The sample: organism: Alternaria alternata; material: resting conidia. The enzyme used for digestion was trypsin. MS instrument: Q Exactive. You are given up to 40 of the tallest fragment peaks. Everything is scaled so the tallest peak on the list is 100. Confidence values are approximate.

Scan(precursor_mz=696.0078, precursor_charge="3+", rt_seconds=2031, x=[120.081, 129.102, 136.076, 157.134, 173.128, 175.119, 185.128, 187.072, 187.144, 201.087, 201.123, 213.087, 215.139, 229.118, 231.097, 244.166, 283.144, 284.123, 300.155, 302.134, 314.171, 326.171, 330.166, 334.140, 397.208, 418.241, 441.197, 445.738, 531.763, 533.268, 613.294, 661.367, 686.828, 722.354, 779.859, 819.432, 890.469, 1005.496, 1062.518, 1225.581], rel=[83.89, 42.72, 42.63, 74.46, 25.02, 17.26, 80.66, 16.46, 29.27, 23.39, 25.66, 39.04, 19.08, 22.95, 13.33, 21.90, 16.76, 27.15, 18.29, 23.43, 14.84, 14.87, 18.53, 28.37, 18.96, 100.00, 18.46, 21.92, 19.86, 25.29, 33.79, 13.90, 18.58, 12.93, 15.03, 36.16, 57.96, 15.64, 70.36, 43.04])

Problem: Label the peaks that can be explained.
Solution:
mz,ion
175.119,y1
418.241,y4
533.268,y5
661.367,y6
819.432,y8
890.469,y9
445.738,y9(2+)
1005.496,y10
1062.518,y11
531.763,y11(2+)
1225.581,y12
613.294,y12(2+)
686.828,y13(2+)
779.859,y15(2+)
185.128,b2
314.171,b3
397.208,b4-H2O
157.134,a2
187.072,int. DA
187.144,int. TI-CO
201.087,int. AE
201.123,int. ID-CO
213.087,int. ET-H2O
215.139,int. TI
229.118,int. ID
231.097,int. ET
284.123,int. AET-H2O
300.155,int. IDA
302.134,int. AET
330.166,int. TID
334.140,int. DAF
120.081,Imm-F
136.076,Imm-Y

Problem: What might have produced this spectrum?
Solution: IAETIDAFYGDAGTKDGVSR 99%